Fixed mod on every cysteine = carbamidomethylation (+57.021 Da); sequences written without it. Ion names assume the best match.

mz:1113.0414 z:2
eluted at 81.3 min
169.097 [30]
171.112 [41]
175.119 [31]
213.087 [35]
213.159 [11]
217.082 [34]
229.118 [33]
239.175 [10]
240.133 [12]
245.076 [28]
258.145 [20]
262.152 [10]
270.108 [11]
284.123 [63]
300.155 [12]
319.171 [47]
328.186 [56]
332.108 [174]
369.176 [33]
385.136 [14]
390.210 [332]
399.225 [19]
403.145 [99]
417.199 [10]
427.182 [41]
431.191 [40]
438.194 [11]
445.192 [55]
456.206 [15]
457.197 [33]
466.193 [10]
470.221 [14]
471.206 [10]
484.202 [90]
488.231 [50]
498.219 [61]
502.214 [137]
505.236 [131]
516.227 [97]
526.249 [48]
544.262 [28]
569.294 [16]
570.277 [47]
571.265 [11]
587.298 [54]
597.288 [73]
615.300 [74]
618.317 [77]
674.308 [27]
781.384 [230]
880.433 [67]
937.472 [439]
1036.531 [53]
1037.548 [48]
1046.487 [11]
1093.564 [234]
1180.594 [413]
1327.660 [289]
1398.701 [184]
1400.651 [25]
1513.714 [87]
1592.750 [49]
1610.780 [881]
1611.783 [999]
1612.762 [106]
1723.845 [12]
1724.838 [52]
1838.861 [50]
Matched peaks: 175.12 y1 | 262.15 y2 | 319.17 y3 | 390.21 y4 | 505.24 y5 | 618.32 y6 | 781.38 y7 | 937.47 y9 | 1036.53 y10 | 1093.56 y11 | 1180.59 y12 | 1327.66 y13 | 1398.70 y14 | 1513.71 y15 | 1610.78 y16 | 1723.85 y17 | 171.11 b2 | 258.15 b3 | 502.21 b5 | 615.30 b6 | 240.13 b3-H2O | 369.18 b4-H2O | 484.20 b5-H2O | 597.29 b6-H2O | 213.09 internal-PD | 217.08 internal-SE | 229.12 internal-DL | 245.08 internal-ED | 284.12 internal-PDA | 300.16 internal-IDA | 332.11 internal-SED | 403.15 internal-ASED | 431.19 internal-PDAF | 445.19 internal-SEDL | 1611.78 y16 iso1
Likeliest peptide: VASEDLPDAFSGVGVYIDAGSR, probability 0.99
Mods: none; Elemental formula: C97H149N25O35; Calculated mass: 2224.0648 Da; Error: +1.6 ppm; Bonds covered: 18 of 21; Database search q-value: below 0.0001; Residues whose order the peaks leave open: V1-A2, E4-D5, G14-V15

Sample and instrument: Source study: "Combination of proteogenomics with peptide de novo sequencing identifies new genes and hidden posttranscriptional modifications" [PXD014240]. The biological source of the sample is Sordaria macrospora. The sample: strain: R19027 (wild type); genotype: wild type; genome: PRJNA391581; material: mycelium; time: 7 days; medium: BMM liquid medium; method: trypsin digestion, pH 8. Proteolytic enzyme: trypsin.